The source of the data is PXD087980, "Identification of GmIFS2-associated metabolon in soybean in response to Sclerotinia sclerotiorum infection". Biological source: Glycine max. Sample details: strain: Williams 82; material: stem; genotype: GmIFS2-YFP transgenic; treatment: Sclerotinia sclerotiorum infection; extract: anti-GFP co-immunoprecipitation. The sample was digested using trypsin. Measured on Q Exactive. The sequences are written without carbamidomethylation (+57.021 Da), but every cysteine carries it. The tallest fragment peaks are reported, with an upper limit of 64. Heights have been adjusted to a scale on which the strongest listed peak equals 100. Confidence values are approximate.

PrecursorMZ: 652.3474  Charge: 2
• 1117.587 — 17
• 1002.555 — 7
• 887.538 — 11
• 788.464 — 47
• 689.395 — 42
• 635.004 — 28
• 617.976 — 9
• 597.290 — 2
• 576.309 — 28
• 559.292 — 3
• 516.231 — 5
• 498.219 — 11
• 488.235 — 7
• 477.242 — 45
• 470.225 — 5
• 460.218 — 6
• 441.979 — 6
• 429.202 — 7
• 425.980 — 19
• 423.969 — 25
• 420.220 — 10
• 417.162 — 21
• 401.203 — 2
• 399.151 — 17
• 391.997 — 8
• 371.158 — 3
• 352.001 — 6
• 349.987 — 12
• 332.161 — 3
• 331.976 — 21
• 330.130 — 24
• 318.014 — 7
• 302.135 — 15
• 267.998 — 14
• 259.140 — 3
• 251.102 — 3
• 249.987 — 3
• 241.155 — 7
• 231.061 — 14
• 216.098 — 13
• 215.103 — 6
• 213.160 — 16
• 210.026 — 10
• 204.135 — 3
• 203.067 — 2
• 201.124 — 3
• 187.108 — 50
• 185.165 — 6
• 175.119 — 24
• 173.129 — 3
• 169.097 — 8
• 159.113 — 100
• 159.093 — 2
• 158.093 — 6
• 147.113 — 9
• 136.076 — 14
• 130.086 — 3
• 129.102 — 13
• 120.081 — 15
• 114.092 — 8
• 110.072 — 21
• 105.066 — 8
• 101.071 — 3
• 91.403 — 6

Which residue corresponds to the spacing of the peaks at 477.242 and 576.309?
The gap comes to 99.067. The residue that fits is valine (V), residue mass 99.068.

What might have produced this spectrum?
SVDDVVLVGGSTR
Estimated confidence: firm, 99%

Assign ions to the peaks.
y1-NH3 = 158.093, a2 = 159.113, b2-H2O = 169.097, y1 = 175.119, int. VL-CO = 185.165, b2 = 187.108, int. DD-CO = 203.067, int. VL = 213.160, int. VD = 215.103, int. DD = 231.061, y2-NH3 = 259.140, b3 = 302.135, int. VDD = 330.130, b4-H2O = 399.151, b4 = 417.162, y4 = 420.220, int. VDDV = 429.202, y5-NH3 = 460.218, y5 = 477.242, a5 = 488.235, b5-H2O = 498.219, b5 = 516.231, y11^2+ = 559.292, y6 = 576.309, b6-H2O = 597.290, y7 = 689.395, y8 = 788.464, y9 = 887.538, y10 = 1002.555, y11 = 1117.587

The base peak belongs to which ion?
For m/z 159.113, the assignment is a2: the first 2 residues (SV), charge 1+, minus CO.